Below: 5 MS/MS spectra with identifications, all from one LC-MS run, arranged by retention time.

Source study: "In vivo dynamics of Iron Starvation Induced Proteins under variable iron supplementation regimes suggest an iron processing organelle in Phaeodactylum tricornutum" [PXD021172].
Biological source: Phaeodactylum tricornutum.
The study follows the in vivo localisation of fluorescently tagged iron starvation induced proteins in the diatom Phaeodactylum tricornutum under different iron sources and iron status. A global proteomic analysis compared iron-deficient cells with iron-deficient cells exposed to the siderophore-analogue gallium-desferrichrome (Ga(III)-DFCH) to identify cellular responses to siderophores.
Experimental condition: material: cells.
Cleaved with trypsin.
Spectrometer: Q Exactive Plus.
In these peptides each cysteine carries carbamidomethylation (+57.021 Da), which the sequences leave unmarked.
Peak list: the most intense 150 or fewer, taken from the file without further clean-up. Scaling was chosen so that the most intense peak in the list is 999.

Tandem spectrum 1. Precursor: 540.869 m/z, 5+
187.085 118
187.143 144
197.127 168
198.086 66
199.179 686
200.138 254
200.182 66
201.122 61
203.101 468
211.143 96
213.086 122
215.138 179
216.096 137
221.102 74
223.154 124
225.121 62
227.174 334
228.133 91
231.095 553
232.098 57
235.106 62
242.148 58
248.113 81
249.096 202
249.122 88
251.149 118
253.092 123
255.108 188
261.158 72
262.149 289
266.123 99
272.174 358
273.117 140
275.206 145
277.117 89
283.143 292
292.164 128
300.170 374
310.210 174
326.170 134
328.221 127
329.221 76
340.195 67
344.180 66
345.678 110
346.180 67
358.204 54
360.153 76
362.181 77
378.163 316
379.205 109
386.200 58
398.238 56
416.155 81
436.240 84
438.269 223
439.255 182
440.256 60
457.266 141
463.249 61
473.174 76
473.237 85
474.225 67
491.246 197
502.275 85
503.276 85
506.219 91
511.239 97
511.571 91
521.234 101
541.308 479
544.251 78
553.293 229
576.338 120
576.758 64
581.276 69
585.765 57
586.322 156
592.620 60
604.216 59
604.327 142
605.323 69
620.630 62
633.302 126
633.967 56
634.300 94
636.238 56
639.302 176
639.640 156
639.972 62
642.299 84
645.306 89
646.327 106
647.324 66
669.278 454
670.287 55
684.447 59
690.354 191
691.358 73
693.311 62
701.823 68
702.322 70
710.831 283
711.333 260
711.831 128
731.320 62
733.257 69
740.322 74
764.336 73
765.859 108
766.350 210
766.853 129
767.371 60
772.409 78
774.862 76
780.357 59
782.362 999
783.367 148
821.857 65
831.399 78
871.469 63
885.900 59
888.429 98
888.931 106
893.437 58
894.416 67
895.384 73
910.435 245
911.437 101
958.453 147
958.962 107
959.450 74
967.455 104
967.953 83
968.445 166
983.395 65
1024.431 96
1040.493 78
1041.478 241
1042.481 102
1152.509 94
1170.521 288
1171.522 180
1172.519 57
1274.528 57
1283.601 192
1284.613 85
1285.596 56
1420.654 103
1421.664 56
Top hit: LLTEFYGTNIQHIEMGYHDYKK
Reliability: confident
Lower-ranked matches: -
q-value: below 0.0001
Order not fixed by the main ion series: G7-T8, G16-Y17
Peak annotations: 199.18 a2 | 200.18 a2 M+1 | 227.17 b2 | 255.11 GTN-H2O internal | 273.12 GTN internal | 275.21 y2 | 310.21 b3-H2O | 326.17 LTE-H2O internal | 328.22 b3 | 344.18 LTE internal | 345.68 y5²⁺ | 346.18 y5²⁺ M+1 | 360.15 TEF-H2O internal | 378.16 TEF internal | 379.21 IQH internal | 386.20 GTNI internal | 416.16 YHD internal | 438.27 y3 | 439.26 b4-H2O | 440.26 b4-H2O M+1 | 457.27 b4 | 473.17 GYHD internal | 474.23 y11³⁺ | 491.25 LTEF internal | 521.23 y8²⁺ | 544.25 HDYK internal | 553.29 y4 | 576.34 a5 | 576.76 y9-H2O²⁺ | 585.77 y9²⁺ | 586.32 b5-H2O | 592.62 y14³⁺ | 604.33 b5 | 633.30 y10-H2O²⁺ | 642.30 y10²⁺ | 645.31 y16³⁺ | 690.35 y5 | 691.36 y5 M+1 | 701.82 y11-H2O²⁺ | 702.32 y11-NH3²⁺ | 710.83 y11²⁺ | 711.33 y11²⁺ M+1 | 711.83 y11²⁺ M+2 | 765.86 y12-H2O²⁺ | 766.35 y12-NH3²⁺ | 766.85 y12-NH3²⁺ M+1 | 774.86 y12²⁺ | 831.40 y13²⁺ | 888.43 y14²⁺ | 888.93 y14²⁺ M+1 | 910.44 y7 | 911.44 y7 M+1 | 958.45 y16-H2O²⁺ | 958.96 y16-H2O²⁺ M+1 | 967.46 y16²⁺ | 967.95 y16²⁺ M+1 | 1024.43 y8-NH3 | 1040.49 y17-NH3²⁺ | 1041.48 y8 | 1042.48 y8 M+1 | 1152.51 y9-H2O | 1170.52 y9 | 1171.52 y9 M+1 | 1172.52 y9 M+2 | 1283.60 y10 | 1284.61 y10 M+1 | 1285.60 y21-NH3²⁺ | 1420.65 y11 | 1421.66 y11 M+1

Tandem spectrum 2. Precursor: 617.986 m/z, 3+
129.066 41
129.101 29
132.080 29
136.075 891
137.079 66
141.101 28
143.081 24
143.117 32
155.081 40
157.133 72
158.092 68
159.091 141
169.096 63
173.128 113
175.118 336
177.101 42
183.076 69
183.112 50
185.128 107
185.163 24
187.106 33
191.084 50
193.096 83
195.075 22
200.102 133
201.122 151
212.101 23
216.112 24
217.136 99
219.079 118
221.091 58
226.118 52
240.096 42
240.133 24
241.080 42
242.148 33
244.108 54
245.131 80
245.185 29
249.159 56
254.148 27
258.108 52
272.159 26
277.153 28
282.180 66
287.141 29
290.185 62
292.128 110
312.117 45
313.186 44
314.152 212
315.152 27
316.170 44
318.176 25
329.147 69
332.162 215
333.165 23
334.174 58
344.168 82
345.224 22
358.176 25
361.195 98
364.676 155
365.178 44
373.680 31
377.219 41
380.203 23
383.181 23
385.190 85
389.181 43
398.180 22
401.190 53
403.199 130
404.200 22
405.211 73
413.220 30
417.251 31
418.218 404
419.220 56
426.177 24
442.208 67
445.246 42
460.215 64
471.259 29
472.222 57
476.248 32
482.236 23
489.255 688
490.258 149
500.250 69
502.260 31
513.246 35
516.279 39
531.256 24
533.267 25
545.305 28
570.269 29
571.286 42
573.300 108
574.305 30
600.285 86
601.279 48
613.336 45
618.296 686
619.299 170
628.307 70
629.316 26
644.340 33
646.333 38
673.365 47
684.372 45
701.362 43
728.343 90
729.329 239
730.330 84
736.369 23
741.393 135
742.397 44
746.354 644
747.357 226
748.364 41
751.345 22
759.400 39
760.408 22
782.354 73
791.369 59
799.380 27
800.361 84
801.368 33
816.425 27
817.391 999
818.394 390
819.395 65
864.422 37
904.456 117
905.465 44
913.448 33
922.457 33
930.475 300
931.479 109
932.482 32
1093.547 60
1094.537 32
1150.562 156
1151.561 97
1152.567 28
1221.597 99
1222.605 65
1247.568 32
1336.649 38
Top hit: ISM(+15.99)LAVAGYLAQEAGWR
Reliability: confident
Lower-ranked matches: -
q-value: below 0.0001
Order not fixed by the main ion series: I1-S2, M3-V6, Q12-E13
Peak annotations: 129.07 AG internal | 136.08 Imm-Y | 137.08 Imm-Y M+1 | 157.13 LA-CO internal | 158.09 y1-NH3 | 159.09 Imm-W | 173.13 a2 | 175.12 y1 | 183.11 b2-H2O | 185.13 LA internal | 193.10 GY-CO internal | 200.10 AQ internal | 201.12 b2 | 216.11 GW-CO internal | 221.09 GY internal | 240.10 QE-H2O internal | 242.15 AVA internal | 244.11 GW internal | 245.13 y4²⁺ | 249.16 YL-CO internal | 258.11 QE internal | 277.15 YL internal | 292.13 AGY internal | 313.19 LAQ internal | 332.16 M(+15.99)LA internal | 333.17 M(+15.99)LA internal M+1 | 334.17 GYL internal | 344.17 y2-NH3 | 361.20 y2 | 364.68 y6-H2O²⁺ | 365.18 y6-H2O²⁺ M+1 | 373.68 y6²⁺ | 401.19 y3-NH3 | 405.21 AGYL internal | 418.22 y3 | 419.22 y3 M+1 | 476.25 YLAQ internal | 489.26 y4 | 490.26 y4 M+1 | 600.29 y5-H2O | 613.34 b6-H2O | 684.37 b7-H2O | 728.34 y6-H2O | 729.33 y6-NH3 | 730.33 y6-NH3 M+1 | 741.39 b8-H2O | 742.40 b8-H2O M+1 | 746.35 y6 | 747.36 y6 M+1 | 748.36 y6 M+2 | 759.40 b8 | 760.41 b8 M+1 | 799.38 y7-H2O | 800.36 y7-NH3 | 801.37 y7-NH3 M+1 | 817.39 y7 | 818.39 y7 M+1 | 819.40 y7 M+2 | 904.46 b9-H2O | 905.47 b9-H2O M+1 | 913.45 y8-NH3 | 930.48 y8 | 931.48 y8 M+1 | 932.48 y8 M+2 | 1093.55 y9 | 1150.56 y10 | 1151.56 y10 M+1 | 1152.57 y10 M+2 | 1221.60 y11 | 1222.61 y11 M+1

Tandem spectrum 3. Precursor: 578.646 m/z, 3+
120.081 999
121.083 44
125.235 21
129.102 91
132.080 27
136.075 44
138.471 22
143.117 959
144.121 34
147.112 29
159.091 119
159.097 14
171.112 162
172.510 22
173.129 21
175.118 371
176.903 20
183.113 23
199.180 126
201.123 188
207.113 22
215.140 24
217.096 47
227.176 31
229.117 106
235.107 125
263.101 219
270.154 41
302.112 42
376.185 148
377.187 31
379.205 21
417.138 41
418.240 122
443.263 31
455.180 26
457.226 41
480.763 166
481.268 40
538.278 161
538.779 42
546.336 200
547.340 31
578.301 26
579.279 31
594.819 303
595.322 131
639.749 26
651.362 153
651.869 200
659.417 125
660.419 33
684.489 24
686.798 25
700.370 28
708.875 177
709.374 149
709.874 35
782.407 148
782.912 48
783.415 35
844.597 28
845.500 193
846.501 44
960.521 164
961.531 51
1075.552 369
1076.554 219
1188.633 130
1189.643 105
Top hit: GIFDLIDDWLKKDR
Reliability: confident
Lower-ranked matches: -
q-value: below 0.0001
Order not fixed by the main ion series: G1-I2, K12-D13
Peak annotations: 120.08 Imm-F | 121.08 Imm-F M+1 | 143.12 a2 | 144.12 a2 M+1 | 159.09 Imm-W | 171.11 b2 | 175.12 y1 | 199.18 LI-CO internal | 201.12 DL-CO internal | 227.18 LI internal | 229.12 DL internal | 235.11 FD-CO internal | 263.10 FD internal | 302.11 DW internal | 376.19 IFD internal | 377.19 IFD internal M+1 | 417.14 DDW internal | 418.24 y3 | 457.23 DLID internal | 480.76 y7²⁺ | 481.27 y7²⁺ M+1 | 538.28 y8²⁺ | 538.78 y8²⁺ M+1 | 546.34 y4 | 547.34 y4 M+1 | 594.82 y9²⁺ | 595.32 y9²⁺ M+1 | 651.36 y10²⁺ | 651.87 y10²⁺ M+1 | 659.42 y5 | 660.42 y5 M+1 | 708.88 y11²⁺ | 709.37 y11²⁺ M+1 | 709.87 y11²⁺ M+2 | 782.41 y12²⁺ | 782.91 y12²⁺ M+1 | 783.42 y12²⁺ M+2 | 845.50 y6 | 846.50 y6 M+1 | 960.52 y7 | 961.53 y7 M+1 | 1075.55 y8 | 1076.55 y8 M+1 | 1188.63 y9 | 1189.64 y9 M+1

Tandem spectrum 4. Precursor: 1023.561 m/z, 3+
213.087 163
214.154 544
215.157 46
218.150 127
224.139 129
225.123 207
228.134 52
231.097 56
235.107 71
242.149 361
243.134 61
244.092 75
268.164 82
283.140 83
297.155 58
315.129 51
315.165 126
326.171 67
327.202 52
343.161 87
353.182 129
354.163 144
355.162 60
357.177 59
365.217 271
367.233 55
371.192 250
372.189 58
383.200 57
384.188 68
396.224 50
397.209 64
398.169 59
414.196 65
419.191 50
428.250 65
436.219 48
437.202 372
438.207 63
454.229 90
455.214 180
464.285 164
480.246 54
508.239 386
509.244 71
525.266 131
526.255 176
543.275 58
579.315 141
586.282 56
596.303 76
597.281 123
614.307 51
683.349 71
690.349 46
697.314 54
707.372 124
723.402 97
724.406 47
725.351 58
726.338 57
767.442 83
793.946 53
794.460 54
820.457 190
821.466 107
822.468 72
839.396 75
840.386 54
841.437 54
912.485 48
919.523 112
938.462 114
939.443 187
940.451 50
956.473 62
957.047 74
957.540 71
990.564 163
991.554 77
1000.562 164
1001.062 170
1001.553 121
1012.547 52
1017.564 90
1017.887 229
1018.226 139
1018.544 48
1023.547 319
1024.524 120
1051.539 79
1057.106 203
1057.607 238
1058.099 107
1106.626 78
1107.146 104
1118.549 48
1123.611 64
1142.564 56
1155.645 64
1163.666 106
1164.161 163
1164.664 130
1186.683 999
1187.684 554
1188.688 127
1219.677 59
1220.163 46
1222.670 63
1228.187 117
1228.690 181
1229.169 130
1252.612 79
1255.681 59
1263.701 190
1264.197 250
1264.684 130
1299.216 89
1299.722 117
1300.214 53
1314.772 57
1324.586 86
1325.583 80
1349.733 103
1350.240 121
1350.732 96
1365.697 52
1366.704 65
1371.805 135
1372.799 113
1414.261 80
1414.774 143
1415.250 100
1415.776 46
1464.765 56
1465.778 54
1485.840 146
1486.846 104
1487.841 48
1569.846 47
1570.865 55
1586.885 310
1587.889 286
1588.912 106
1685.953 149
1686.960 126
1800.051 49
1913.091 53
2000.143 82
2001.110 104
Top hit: QLETAAENVLSNLVTNGKPVAVLQDVFAK
Reliability: confident
Lower-ranked matches: -
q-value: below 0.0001
Order not fixed by the main ion series: Q1-L2, N12-L13, P19-V20, A28-K29
Peak annotations: 213.09 ET-H2O internal | 214.15 a2 | 215.16 a2 M+1 | 218.15 y2 | 224.14 b2-H2O | 225.12 b2-NH3 | 228.13 NL internal | 231.10 ET internal | 242.15 b2 | 243.13 LE internal | 244.09 EN internal | 268.16 PVA internal | 297.16 LSN-H2O internal | 315.13 AEN internal | 315.17 LSN internal | 327.20 NVL internal | 343.16 ENV internal | 353.18 b3-H2O | 354.16 b3-NH3 | 357.18 LQD internal | 365.22 y3 | 367.23 PVAV internal | 371.19 b3 | 372.19 VTNG internal | 414.20 AENV internal | 428.25 LSNL internal | 454.23 b4-H2O | 455.21 b4-NH3 | 464.29 y4 | 525.27 b5-H2O | 526.26 b5-NH3 | 543.28 b5 | 579.32 y5 | 596.30 b6-H2O | 597.28 b6-NH3 | 614.31 b6 | 690.35 y6-NH3 | 707.37 y6 | 725.35 b7-H2O | 726.34 b7-NH3 | 793.95 y15²⁺ | 820.46 y7 | 821.47 y7 M+1 | 822.47 y7 M+2 | 839.40 b8-H2O | 919.52 y8 | 938.46 b9-H2O | 939.44 b9-NH3 | 940.45 b9-NH3 M+1 | 956.47 b9 | 957.05 y18²⁺ | 990.56 y9 | 991.55 y19-H2O²⁺ | 1000.56 y19²⁺ | 1001.06 y19²⁺ M+1 | 1017.56 prec-H2O³⁺ | 1017.89 prec-NH3³⁺ | 1018.23 prec-NH3³⁺ M+1 | 1051.54 b10-H2O | 1057.11 y20²⁺ | 1057.61 y20²⁺ M+1 | 1058.10 y20²⁺ M+2 | 1106.63 y21²⁺ | 1163.67 y22²⁺ | 1164.16 y22²⁺ M+1 | 1164.66 y22²⁺ M+2 | 1186.68 y11 | 1187.68 y11 M+1 | 1188.69 y11 M+2 | 1219.68 y23-NH3²⁺ | 1228.19 y23²⁺ | 1228.69 y23²⁺ M+1 | 1252.61 b12-H2O | 1263.70 y24²⁺ | 1264.20 y24²⁺ M+1 | 1299.22 y25²⁺ | 1299.72 y25²⁺ M+1 | 1300.21 y25²⁺ M+2 | 1314.77 y12 | 1349.73 y26²⁺ | 1350.24 y26²⁺ M+1 | 1350.73 y26²⁺ M+2 | 1365.70 b13-H2O | 1366.70 b13-H2O M+1 | 1371.81 y13 | 1372.80 y13 M+1 | 1414.26 y27²⁺ | 1414.77 y27²⁺ M+1 | 1464.77 b14-H2O | 1465.78 b14-H2O M+1 | 1485.84 y14 | 1486.85 y14 M+1 | 1487.84 y14 M+2 | 1569.85 y15-NH3 | 1586.89 y15 | 1587.89 y15 M+1 | 1685.95 y16 | 1686.96 y16 M+1 | 1913.09 y18

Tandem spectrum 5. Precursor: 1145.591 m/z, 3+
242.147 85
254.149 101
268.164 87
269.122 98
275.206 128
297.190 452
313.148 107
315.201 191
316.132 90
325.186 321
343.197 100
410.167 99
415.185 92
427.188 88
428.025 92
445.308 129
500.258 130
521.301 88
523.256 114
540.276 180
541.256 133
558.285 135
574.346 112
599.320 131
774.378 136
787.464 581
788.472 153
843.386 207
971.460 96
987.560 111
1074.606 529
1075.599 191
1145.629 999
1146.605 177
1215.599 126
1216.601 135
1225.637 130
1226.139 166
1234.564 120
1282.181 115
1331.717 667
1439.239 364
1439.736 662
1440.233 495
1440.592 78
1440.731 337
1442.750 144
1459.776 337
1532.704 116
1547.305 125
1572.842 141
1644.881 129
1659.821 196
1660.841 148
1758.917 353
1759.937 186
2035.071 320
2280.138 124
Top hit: GATINTPSMLAVEDYIDALQWASSIGGVEGLKK
Reliability: probable
Lower-ranked matches: -
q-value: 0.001
Order not fixed by the main ion series: G1-I4, N5-T6, P7-D14, Y15-I16, D17-A18, W21-A22, S24-I25, G26-V28, G30-L31
Peak annotations: 242.15 LQ internal | 275.21 y2 | 313.15 NTP internal | 315.20 a4 | 316.13 PSM internal | 325.19 b4-H2O | 343.20 b4 | 445.31 y4 | 540.28 b6-H2O | 541.26 b6-NH3 | 558.29 b6 | 574.35 y5 | 599.32 PSMLAV internal | 787.46 y8 | 788.47 y8 M+1 | 987.56 y10 | 1074.61 y11 | 1216.60 y23-NH3²⁺ | 1331.72 y13 | 1439.24 y27²⁺ | 1439.74 y27²⁺ M+1 | 1440.23 y27²⁺ M+2 | 1440.73 y27²⁺ M+3 | 1442.75 y14-NH3 | 1459.78 y14 | 1572.84 y15 | 1758.92 y17 | 2035.07 y19